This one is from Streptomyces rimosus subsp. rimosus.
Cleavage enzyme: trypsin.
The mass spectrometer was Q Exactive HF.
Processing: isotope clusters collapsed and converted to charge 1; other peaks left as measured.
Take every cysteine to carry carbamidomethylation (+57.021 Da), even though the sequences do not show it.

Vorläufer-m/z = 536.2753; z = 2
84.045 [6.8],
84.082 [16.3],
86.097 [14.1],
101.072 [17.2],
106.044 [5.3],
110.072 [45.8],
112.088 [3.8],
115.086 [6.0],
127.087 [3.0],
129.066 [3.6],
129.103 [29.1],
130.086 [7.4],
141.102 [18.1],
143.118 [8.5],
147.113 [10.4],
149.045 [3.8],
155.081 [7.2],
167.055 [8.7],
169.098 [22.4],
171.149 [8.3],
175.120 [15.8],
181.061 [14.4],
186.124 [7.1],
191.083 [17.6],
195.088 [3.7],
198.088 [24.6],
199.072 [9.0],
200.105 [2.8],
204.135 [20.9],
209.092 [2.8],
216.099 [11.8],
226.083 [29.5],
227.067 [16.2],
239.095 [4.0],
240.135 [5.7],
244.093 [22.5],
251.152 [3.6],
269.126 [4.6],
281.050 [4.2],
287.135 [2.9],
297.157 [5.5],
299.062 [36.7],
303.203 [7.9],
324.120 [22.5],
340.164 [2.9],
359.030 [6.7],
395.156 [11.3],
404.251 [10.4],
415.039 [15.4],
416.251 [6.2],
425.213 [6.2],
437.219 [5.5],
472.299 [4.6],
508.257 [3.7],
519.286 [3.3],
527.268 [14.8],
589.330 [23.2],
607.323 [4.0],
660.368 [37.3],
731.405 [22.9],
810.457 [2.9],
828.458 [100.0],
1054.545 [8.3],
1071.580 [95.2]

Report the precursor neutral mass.
1070.536 Da, calculated as (m/z − 1.00728) × 2.

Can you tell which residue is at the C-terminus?
The residue is lysine (K).

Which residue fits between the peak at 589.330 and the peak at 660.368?
With a residue mass of 71.037, alanine (A) matches the gap of 71.038.

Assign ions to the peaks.
147.113 y1+
204.135 y2+
303.203 y3+
404.251 y4+
589.330 y6+
660.368 y7+
731.405 y8+
828.458 y9+
244.093 b2+
129.103 y1-H2O+
130.086 y1-NH3+
186.124 y2-H2O+
226.083 b2-H2O+
227.067 b2-NH3+
324.120 b3-NH3+
395.156 b4-NH3+
101.072 a1+
216.099 a2+
527.268 p-H2O++
129.066 internal AG
141.102 internal PA-CO
169.098 internal PA
200.105 internal AAG
240.135 internal PAA
269.126 internal GQT-H2O
287.135 internal GQT
297.157 internal PAAG
425.213 internal PAAGQ
84.045 Imm-Q-NH3
84.082 Imm-K-NH3

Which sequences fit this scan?
QDPAAGQTVGK
Assignment confidence: 0.99

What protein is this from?
non-specific serine/threonine protein kinase (pknB1, A0ABY3Z2C0), residues 420 to 430.

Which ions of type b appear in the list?
b2.